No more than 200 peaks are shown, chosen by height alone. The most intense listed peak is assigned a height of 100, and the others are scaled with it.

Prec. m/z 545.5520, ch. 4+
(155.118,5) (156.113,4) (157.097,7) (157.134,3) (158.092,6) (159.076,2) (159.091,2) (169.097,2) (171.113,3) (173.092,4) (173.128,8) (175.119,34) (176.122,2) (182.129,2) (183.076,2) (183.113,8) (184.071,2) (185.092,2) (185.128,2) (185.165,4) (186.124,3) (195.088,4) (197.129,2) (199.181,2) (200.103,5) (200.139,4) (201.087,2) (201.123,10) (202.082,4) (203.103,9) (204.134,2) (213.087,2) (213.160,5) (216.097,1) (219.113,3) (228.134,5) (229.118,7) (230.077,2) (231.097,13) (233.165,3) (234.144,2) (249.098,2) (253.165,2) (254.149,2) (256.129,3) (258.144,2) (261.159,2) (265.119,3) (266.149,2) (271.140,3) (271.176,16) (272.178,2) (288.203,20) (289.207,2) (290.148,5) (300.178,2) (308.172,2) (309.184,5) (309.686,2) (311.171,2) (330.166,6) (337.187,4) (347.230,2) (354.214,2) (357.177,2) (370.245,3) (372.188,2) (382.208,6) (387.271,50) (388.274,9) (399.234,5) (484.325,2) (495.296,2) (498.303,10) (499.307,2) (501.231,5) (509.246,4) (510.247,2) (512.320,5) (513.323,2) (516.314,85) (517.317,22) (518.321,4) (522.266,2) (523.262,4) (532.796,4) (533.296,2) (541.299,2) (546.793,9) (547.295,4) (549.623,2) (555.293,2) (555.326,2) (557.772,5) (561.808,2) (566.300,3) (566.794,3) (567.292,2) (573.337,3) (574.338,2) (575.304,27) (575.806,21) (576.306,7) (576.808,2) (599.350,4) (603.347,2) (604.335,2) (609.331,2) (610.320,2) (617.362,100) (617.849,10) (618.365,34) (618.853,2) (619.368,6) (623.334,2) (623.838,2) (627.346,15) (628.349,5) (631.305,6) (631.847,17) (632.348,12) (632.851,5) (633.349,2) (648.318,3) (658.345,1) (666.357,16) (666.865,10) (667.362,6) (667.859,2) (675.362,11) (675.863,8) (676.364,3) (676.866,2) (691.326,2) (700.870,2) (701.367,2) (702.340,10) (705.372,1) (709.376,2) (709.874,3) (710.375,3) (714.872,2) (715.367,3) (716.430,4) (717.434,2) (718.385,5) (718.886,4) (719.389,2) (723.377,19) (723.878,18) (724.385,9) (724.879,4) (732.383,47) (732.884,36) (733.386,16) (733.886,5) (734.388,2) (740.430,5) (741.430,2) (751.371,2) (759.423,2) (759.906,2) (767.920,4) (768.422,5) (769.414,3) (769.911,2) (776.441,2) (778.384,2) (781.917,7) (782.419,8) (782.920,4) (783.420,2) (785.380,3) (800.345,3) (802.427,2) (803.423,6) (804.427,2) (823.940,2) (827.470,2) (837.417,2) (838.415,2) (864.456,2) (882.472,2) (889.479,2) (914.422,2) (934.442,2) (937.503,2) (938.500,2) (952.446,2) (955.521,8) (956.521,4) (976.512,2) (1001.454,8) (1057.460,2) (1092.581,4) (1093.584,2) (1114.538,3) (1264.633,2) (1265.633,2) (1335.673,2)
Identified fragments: y(1) +R = 175.119; y(2) +L = 288.203; y(3) +V = 387.271; y(4) +E = 516.314; y(5) +T = 617.362; y(5)^2 = 309.184; y(6) +V = 716.430; b(2) +KA = 200.139; b(3) +A = 271.176; b(4) +Q = 399.234; b(5) +L = 512.320; b(6) +D = 627.346; b(7) +L = 740.430; b(8) +S = 827.470; b(9) +Q = 955.521; b(10) +H = 1092.581; b(11)^2 +G = 575.304; b(12)^2 +L = 631.847; b(13)^2 +S = 675.362; b(14)^2 +N = 732.383; b(15)^2 +V = 781.917; b(16)^3 +T = 555.293; y(1)-NH3 = 158.092; y(3)-NH3 = 370.245; y(4)-H2O = 498.303; y(5)-H2O = 599.350; y(5)-H2O^2 = 300.178; y(14)-H2O^2 = 767.920; y(16)-NH3^2 = 882.472; b(2)-H2O = 182.129; b(2)-NH3 = 183.113; b(3)-H2O = 253.165; b(3)-NH3 = 254.149; b(4)-NH3 = 382.208; b(5)-NH3 = 495.296; b(6)-H2O = 609.331; b(6)-NH3 = 610.320; b(9)-H2O = 937.503; b(9)-NH3 = 938.500; b(11)-H2O^2 = 566.300; b(11)-NH3^2 = 566.794; b(12)-NH3^2 = 623.334; b(13)-H2O^2 = 666.357; b(14)-H2O^2 = 723.377; a(5) = 484.325; prec-NH3^4 = 541.299; int GL = 171.113; int LS-CO = 173.128; int SN-H2O = 184.071; int VL-CO = 185.165; int HG = 195.088; int AQ = 200.103; int LS = 201.123; int SN = 202.082; int TE-CO = 203.103; int TE-H2O = 213.087; int VL = 213.160; int SQ = 216.097; int LD = 229.118; int TE = 231.097; int GLS = 258.144; int AAQ = 271.140; int HGL = 308.172; int VTE = 330.166; int QLD = 357.177; int GLSN = 372.188; y(1) M+1 = 176.122; b(3) M+1 = 272.178; y(2) M+1 = 289.207; y(5)^2 M+1 = 309.686; y(3) M+1 = 388.274; y(4)-H2O M+1 = 499.307; b(5) M+1 = 513.323; y(4) M+1 = 517.317; y(4) M+2 = 518.321; b(11)-NH3^2 M+1 = 567.292; b(11)^2 M+1 = 575.806; b(11)^2 M+2 = 576.306; b(11)^2 M+3 = 576.808; y(5) M+1 = 618.365; y(5) M+2 = 619.368; b(12)-NH3^2 M+1 = 623.838; b(6) M+1 = 628.349; b(12)^2 M+1 = 632.348; b(12)^2 M+2 = 632.851; b(12)^2 M+3 = 633.349; b(13)^2 M+1 = 675.863; b(13)^2 M+2 = 676.364; b(13)^2 M+3 = 676.866; y(6) M+1 = 717.434; b(14)-H2O^2 M+1 = 723.878; b(14)-H2O^2 M+2 = 724.385; b(14)^2 M+1 = 732.884; b(14)^2 M+2 = 733.386; b(14)^2 M+3 = 733.886; b(7) M+1 = 741.430; y(14)-H2O^2 M+1 = 768.422; b(15)^2 M+1 = 782.419; b(15)^2 M+2 = 782.920; b(15)^2 M+3 = 783.420; b(9) M+1 = 956.521; b(10) M+1 = 1093.584
ID: KAAQLDLSQHGLSNVTEVLR
Certainty: 0.99
Chemical formula: C93H159N29O31
Calculated monoisotopic mass: 2178.1757 Da
Precursor mass error: +1.5 ppm
Explained intensity: 76%
Bonds covered: 18 of 19
From protein: Phosphoenolpyruvate carboxykinase (ATP) (pckA, B6EGP7)
Species: Aliivibrio salmonicida
Observed mass: 2178.179 Da
Order not fixed by the main ion series: K1-A2

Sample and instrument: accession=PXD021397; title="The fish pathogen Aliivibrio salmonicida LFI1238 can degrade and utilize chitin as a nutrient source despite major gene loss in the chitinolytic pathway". Species of origin: Aliivibrio salmonicida LFI1238. Sample conditions: strain: LFI1238; medium: minimal medium with 1% beta-chitin as sole carbon source; time: mid-exponential phase. Protease: trypsin. Mass spectrometer: Q Exactive. Fragmentation method: HCD.